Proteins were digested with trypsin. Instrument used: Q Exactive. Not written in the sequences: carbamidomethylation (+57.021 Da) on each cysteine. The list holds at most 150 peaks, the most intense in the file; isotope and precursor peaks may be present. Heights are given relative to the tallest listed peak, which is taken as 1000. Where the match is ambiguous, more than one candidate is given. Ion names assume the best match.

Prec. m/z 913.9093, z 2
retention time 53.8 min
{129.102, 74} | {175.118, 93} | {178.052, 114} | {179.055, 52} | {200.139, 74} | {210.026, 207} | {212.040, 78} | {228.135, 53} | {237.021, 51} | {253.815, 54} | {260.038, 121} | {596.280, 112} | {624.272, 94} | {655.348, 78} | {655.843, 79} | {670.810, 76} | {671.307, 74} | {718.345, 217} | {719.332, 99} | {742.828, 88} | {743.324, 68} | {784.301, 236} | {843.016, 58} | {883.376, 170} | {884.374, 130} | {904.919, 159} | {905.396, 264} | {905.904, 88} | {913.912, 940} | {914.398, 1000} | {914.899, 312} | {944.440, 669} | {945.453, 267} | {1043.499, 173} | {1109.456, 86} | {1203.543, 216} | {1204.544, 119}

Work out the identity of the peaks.
y1: 175.118
a2: 200.139
b2: 228.135
a6: 596.280
b6: 624.272
y12^2+: 670.810
y12^2+ M+1: 671.307
y7: 718.345
y14^2+: 742.828
y14^2+ M+1: 743.324
b7: 784.301
b8: 883.376
b8 M+1: 884.374
parent-NH3^2+: 905.396
parent-NH3^2+ M+1: 905.904
y9: 944.440
y10: 1043.499
b10: 1109.456
y11: 1203.543
y11 M+1: 1204.544

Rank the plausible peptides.
NLDSGHCVPEPSSSGQR (confidence 99%)

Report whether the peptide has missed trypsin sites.
No, none.

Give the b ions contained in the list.
b2, b6, b7, b8 and b10.

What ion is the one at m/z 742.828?
Assignment for m/z 742.828: y14^2+, i.e. the last 14 residues (SGHCVPEPSSSGQR), charge 2+.